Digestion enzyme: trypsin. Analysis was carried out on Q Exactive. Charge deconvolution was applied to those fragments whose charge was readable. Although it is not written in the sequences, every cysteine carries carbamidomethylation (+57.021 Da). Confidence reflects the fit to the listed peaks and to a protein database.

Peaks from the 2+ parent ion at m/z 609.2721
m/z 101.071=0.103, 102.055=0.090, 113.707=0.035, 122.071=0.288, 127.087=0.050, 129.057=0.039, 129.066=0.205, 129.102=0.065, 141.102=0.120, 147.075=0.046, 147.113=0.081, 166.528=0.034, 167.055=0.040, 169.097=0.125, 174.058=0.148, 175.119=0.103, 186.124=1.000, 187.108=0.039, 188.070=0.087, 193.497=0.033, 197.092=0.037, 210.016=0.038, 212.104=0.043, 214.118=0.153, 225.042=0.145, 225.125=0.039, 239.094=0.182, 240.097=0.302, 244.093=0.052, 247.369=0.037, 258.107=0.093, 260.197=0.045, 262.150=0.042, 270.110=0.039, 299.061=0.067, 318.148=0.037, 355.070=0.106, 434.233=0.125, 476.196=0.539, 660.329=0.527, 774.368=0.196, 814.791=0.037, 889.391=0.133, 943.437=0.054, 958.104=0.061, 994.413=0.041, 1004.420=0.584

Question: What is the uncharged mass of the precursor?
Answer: From (m/z − 1.00728) × 2 we get 1216.530 Da.

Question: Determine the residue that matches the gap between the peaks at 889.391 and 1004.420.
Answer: The observed gap, 115.029, agrees with the residue mass of aspartate (D), 115.027.

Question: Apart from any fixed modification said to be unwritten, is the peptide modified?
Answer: None.

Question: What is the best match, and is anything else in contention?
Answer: NVDDNPETASR - secure, 99%

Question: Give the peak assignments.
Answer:
imm. E 102.055
y1 175.119
a2 186.124
b2-NH3 197.092
internal-NP 212.104
b2 214.118
y2 262.150
y4 434.233
y6 660.329
y7 774.368
y8 889.391
y9 1004.420

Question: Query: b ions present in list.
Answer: b2.

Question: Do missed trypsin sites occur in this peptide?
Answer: Zero.